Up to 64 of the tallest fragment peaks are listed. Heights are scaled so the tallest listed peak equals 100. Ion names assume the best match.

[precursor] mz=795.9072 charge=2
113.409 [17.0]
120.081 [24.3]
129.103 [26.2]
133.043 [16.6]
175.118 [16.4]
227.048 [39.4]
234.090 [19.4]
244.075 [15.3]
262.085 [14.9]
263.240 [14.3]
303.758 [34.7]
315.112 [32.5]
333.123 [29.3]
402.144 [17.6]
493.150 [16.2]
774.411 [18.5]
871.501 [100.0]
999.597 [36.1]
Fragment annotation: 175.118 -> y1+, 871.501 -> y9+, 999.597 -> y10+, 262.085 -> b2+, 333.123 -> b3+, 493.150 -> b4+, 244.075 -> b2-H2O+, 315.112 -> b3-H2O+, 133.043 -> a1+, 234.090 -> a2+
Top candidate: C(+57.02)TAC(+57.02)VKPITGIGGTR
Reliability: 90%
Mods: carbamidomethylation on C1 and carbamidomethylation on C4; Theoretical neutral mass: 1589.8018 Da; Mass error: -1.2 ppm; Cleavages seen: 6 of 14; Protein match: Limpet, isoform J (Lmpt, M9MRX0); Residues: 929-943; Order not shown by the fragments: C1-T2, P7-T14

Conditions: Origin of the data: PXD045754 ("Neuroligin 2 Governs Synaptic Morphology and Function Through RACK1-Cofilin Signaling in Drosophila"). The sample originates from Drosophila melanogaster. The sample: extract: affinity pull-down. Digestion enzyme: trypsin. Spectra were recorded on Q Exactive using HCD fragmentation.